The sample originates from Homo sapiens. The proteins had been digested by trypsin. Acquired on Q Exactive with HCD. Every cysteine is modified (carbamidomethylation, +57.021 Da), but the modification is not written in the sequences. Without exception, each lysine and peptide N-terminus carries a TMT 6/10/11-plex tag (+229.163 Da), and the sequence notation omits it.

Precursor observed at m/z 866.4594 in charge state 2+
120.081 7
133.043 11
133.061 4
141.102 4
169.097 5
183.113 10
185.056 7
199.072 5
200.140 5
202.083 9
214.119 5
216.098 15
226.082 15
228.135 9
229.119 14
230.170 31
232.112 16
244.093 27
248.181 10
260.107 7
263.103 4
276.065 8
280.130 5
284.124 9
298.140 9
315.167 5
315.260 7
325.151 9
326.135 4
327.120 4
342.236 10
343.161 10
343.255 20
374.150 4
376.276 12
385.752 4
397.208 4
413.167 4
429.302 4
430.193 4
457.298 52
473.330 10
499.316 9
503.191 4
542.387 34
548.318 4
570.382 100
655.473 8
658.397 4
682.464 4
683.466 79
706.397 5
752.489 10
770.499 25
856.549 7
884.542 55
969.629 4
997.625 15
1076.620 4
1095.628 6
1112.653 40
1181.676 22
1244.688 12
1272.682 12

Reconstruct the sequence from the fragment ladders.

The precursor ion at m/z 866.4594 carries charge 2+, so its neutral mass is 1730.904 Da.

b ions read from the N-terminal end; the starting point is a proton (1.007):
b1 343.255: +342.248 = L/I with the terminal +229.16
b2 457.298: +114.043 = N
b3 570.382: +113.084 = L/I
b4 683.466: +113.084 = L/I
b5 770.499: +87.033 = S
b6 884.542: +114.043 = N
b7 997.625: +113.083 = L/I
b8 1112.653: +115.028 = D
b9 1272.682: +160.029 = C(+57.02)
Beyond the last b ion, up to the whole peptide (MH+, less water): 441.22 = an open gap

Partial sequence: LNLLSNLDC<gap 441.22>. Any L could be I.

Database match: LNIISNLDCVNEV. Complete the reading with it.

441.22 Da is VNEV, whose residues add up to 441.222.
Whole peptide: calculated 1730.908 Da, measured 1730.904.

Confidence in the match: 99%
Annotation: 343.255 -> b1 +L, 457.298 -> b2 +N, 570.382 -> b3 +I, 683.466 -> b4 +I, 770.499 -> b5 +S, 884.542 -> b6 +N, 997.625 -> b7 +L, 1112.653 -> b8 +D, 1272.682 -> b9 +C, 229.119 -> y2-H2O, 343.161 -> y3-H2O, 752.489 -> b5-H2O, 1095.628 -> b8-NH3, 315.260 -> a1, 429.302 -> a2, 542.387 -> a3, 655.473 -> a4, 856.549 -> a6, 969.629 -> a7, 1244.688 -> a9, 200.140 -> NI-CO internal, 202.083 -> SN internal, 214.119 -> VN internal, 216.098 -> NE-CO internal, 226.082 -> NE-H2O internal, 228.135 -> NI internal, 232.112 -> CV-CO internal, 244.093 -> NE internal, 260.107 -> CV internal, 276.065 -> DC internal, 315.167 -> ISN internal, 374.150 -> CVN internal, 430.193 -> SNLD internal, 503.191 -> NLDC internal, 133.043 -> Imm-C(cam), 230.170 -> cleaved tag